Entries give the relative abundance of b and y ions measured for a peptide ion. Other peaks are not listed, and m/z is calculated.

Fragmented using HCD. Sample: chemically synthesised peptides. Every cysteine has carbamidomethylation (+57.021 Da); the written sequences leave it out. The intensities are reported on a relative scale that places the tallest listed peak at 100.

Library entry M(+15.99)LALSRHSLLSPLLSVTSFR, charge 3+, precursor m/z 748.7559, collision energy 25
175.119 8 y1
261.127 18 b2
332.164 14 b3
409.219 6 y3
456.740 24 b8^2
510.298 65 y9^2
513.282 50 b9^2
553.814 16 y10^2
569.824 84 b10^2
609.336 16 y5
613.340 100 b11^2
661.866 8 b12^2
696.367 64 y6
718.408 52 b13^2
774.950 31 b14^2
809.452 44 y7
818.466 10 b15^2
825.440 7 b7
900.510 11 y16^2
922.536 10 y8
957.052 18 y17^2
992.571 33 y18^2
1019.588 72 y9
1106.620 41 y10
1138.640 14 b10
1219.704 15 y11
1225.672 22 b11

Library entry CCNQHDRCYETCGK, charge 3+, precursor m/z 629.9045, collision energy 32
147.113 10 y1
204.134 30 y2
321.069 25 b2
364.165 12 y3
435.112 9 b3
465.213 26 y4
486.182 11 b7^2
537.229 37 y8^2
566.198 7 b8^2
594.742 41 y9^2
663.272 72 y10^2
712.250 23 b10^2
727.301 32 y11^2
762.774 13 b11^2
784.322 100 y12^2
864.338 44 y13^2
871.300 10 b13^2

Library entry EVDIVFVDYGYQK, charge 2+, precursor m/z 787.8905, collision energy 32
147.113 5 y1
229.118 31 b2
275.171 15 y2
344.145 67 b3
438.235 15 y3
457.229 27 b4
495.256 28 y4
556.298 6 b5
658.320 51 y5
703.366 2 b6
773.346 45 y6
872.415 35 y7
1019.483 100 y8
1118.552 60 y9
1231.636 7 y10
1346.663 17 y11

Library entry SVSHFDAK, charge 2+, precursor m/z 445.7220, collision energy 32
147.113 100 y1
187.108 25 b2
218.150 76 y2
274.140 3 b3
309.156 11 y5^2
333.177 8 y3
352.672 20 y6^2
402.206 3 y7^2
411.199 7 b4
480.245 32 y4
617.304 15 y5
673.294 25 b6
704.336 67 y6

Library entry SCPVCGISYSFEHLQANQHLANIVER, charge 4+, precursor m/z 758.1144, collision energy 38
175.119 57 y1
248.070 60 b2
304.162 18 y2
345.123 8 b3
403.230 23 y3
476.272 15 y8^2
516.314 16 y4
540.301 15 y9^2
548.297 8 y14^3
597.323 6 y10^2
630.357 33 y5
640.334 4 y16^3
669.345 5 y17^3
701.394 100 y6
752.710 8 y19^3
753.413 17 y13^2
814.478 69 y7
821.942 27 y14^2
862.755 5 y22^3
886.464 7 y15^2
951.537 40 y8
1003.514 21 y17^2
1079.596 11 y9
1085.045 9 y18^2
1128.561 20 y19^2
1193.639 23 y10
1213.614 5 y21^2
1264.676 26 y11
1293.630 9 y22^2
1392.734 28 y12
1505.818 18 y13
1642.877 7 y14

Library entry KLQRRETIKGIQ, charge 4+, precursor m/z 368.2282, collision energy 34
147.076 82 y1
242.186 2 b2
260.160 4 y2
342.545 2 b8^3
404.251 16 b10^3
406.248 6 b6^2
410.242 4 y10^3
441.945 6 b11^3
445.277 3 y4
447.937 23 y11^3
456.772 13 b7^2
513.314 100 b8^2
550.830 2 y9^2
577.362 25 b9^2
605.873 25 b10^2

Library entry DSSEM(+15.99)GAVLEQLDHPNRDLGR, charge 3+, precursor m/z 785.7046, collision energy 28
175.119 1 y1
203.066 9 b2
290.098 2 b3
345.224 11 y3
414.228 7 y7^2
419.141 8 b4
482.757 47 y8^2
540.271 11 y9^2
566.176 5 b5
596.813 6 y10^2
660.842 12 y11^2
694.235 6 b7
725.363 26 y12^2
781.905 60 y13^2
793.303 4 b8
831.440 55 y14^2
866.958 20 y15^2
895.469 100 y16^2
964.507 14 y8
968.987 64 y17^2
1005.945 2 b18^2
1033.508 14 y18^2
1077.024 10 y19^2

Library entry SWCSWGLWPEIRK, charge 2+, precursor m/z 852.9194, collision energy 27
147.113 6 y1
274.119 26 b2
416.298 7 y3
434.149 12 b3
642.393 100 y5
716.364 46 y11^2
828.473 68 y6
941.557 10 y7
998.578 72 y8
1063.445 7 b8
1184.657 22 y9
1271.690 24 y10

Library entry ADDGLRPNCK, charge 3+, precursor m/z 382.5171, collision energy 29
147.113 12 y1
187.071 21 b2
307.143 12 y2
337.674 6 y5^2
422.727 88 y7^2
480.240 100 y8^2
518.239 18 y4
537.753 94 y9^2
674.340 11 y5

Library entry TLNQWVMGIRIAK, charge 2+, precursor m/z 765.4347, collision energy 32
147.113 17 y1
215.139 26 b2
218.150 5 y2
329.182 16 b3
457.241 19 b4
487.335 21 y4
643.320 17 b5
657.441 53 y6
658.369 32 y11^2
742.388 6 b6
788.481 100 y7
887.549 100 y8
1073.629 81 y9
1315.730 18 y11

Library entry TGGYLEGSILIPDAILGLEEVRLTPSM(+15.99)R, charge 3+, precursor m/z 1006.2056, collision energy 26
159.076 1 b2
175.119 4 y1
216.098 9 b3
379.161 24 b4
488.274 1 y8^2
492.245 20 b5
506.239 1 y4
552.795 1 y9^2
607.287 1 y5
617.316 1 y10^2
621.288 16 b6
678.309 4 b7
702.369 3 y12^2
758.911 2 y13^2
765.341 6 b8
815.453 2 y14^2
850.972 13 y15^2
878.425 9 b9
908.485 1 y16^2
957.012 100 y17^2
975.540 2 y8
991.509 11 b10
1013.554 40 y18^2
1070.096 63 y19^2
1104.583 6 y9
1104.594 6 b11
1126.638 21 y20^2
1170.154 13 y21^2
1198.665 50 y22^2
1263.186 29 y23^2
1319.728 10 y24^2

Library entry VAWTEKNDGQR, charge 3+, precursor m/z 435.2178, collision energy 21
171.113 16 b2
175.119 1 y1
295.138 1 y5^2
303.178 1 y2
357.192 1 b3
358.192 1 b6^2
359.186 2 y6^2
360.199 3 y3
415.214 1 b7^2
423.707 4 y7^2
458.240 1 b4
472.727 1 b8^2
474.231 22 y8^2
475.226 3 y4
567.270 100 y9^2
587.282 1 b5
589.269 3 y5
602.789 51 y10^2
715.377 1 b6
717.364 1 y6
846.406 2 y7
947.454 1 y8

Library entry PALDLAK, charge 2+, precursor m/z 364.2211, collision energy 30
147.113 66 y1
169.097 50 b2
218.150 39 y2
282.181 18 b3
331.234 38 y3
397.208 52 b4
446.261 20 y4
510.292 10 b5
559.345 53 y5
630.382 100 y6

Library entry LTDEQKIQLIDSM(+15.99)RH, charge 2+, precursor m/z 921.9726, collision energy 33
156.077 92 y1
330.166 34 b3
459.209 62 b4
459.213 62 y3
546.245 87 y4
587.267 42 b5
661.272 61 y5
715.362 58 b6
774.356 50 y6
828.446 100 b7
887.440 46 y7
956.505 27 b8
1015.499 86 y8
1128.583 48 y9